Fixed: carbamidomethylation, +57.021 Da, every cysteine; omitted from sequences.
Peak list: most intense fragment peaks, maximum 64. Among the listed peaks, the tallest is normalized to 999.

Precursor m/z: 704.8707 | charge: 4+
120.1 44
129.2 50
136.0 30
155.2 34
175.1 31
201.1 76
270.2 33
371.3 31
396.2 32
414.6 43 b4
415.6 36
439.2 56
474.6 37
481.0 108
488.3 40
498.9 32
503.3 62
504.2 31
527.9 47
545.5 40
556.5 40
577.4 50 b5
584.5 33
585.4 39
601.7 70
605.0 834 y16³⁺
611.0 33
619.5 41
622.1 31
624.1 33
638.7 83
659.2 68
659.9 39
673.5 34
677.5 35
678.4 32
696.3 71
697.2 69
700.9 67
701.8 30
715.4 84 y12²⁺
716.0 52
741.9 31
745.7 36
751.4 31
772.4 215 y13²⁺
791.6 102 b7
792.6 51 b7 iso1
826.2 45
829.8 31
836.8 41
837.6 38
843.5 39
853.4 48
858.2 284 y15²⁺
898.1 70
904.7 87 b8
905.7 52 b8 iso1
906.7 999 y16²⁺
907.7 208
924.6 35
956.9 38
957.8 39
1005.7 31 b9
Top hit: KLATYVDLTPGDLLDLEEWAANGRR
Est. probability: 99%
Other possibilities: nothing close
Formula: C125H198N34O40 | Theoretical neutral mass: 2815.4505 Da | Precursor error: +1.1 ppm | Intensity explained: 53% | Cleavages seen: 8 of 24 | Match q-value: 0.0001 | Neutral mass: 2815.454 Da | Order not shown by the fragments: K1-T4, V6-D7, G11-D12, L14-R25

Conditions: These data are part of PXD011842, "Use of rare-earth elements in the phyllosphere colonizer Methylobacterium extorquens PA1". This one is from Methylorubrum extorquens PA1. Recorded for this sample: strain: PA1; material: bacterial cells. The digesting enzyme was trypsin. Fragmentation by HCD; spectra measured on Orbitrap Fusion. Fragment masses are of low resolution, good to about 0.5 m/z.